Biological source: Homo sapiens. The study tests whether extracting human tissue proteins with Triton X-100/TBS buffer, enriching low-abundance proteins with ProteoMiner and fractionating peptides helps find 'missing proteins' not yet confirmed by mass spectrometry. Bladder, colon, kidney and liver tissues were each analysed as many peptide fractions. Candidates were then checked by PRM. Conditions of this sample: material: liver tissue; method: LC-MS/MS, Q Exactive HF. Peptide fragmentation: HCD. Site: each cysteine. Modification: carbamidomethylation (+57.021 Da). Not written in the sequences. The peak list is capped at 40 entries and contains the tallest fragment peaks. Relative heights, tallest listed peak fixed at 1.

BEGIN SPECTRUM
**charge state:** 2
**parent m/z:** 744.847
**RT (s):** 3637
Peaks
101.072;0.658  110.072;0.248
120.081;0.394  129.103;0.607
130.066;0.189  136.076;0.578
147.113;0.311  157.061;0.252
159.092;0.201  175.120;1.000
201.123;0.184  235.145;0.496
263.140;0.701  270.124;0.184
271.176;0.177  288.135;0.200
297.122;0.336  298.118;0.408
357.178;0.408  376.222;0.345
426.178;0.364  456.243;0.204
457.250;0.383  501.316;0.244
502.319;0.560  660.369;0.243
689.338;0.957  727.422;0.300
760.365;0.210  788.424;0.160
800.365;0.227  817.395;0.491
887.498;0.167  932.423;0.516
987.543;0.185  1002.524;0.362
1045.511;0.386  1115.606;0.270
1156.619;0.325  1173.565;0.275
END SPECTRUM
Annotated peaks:
175.120	y(1) +R
689.338	y(6)
817.395	y(7) +Q
932.423	y(8) +D
1045.511	y(9) +L
1173.565	y(10) +Q
800.365	b(6)
298.118	b(2)-H2O
426.178	b(3)-H2O
288.135	a(2)
357.178	internal QLD
101.072	immonium Q
159.092	immonium W
Likeliest peptide: EWQLDQPSWSGR (firm)
Formula: C66H93N19O21
Calculated mass: 1487.6793 Da
Explained intensity: 41%
Cleavages seen: 6 of 11
From protein: Adaptin ear-binding coat-associated protein 2 (NECAP2, Q9NVZ3)
Protein's organism: Homo sapiens
Neutral mass: 1487.679 Da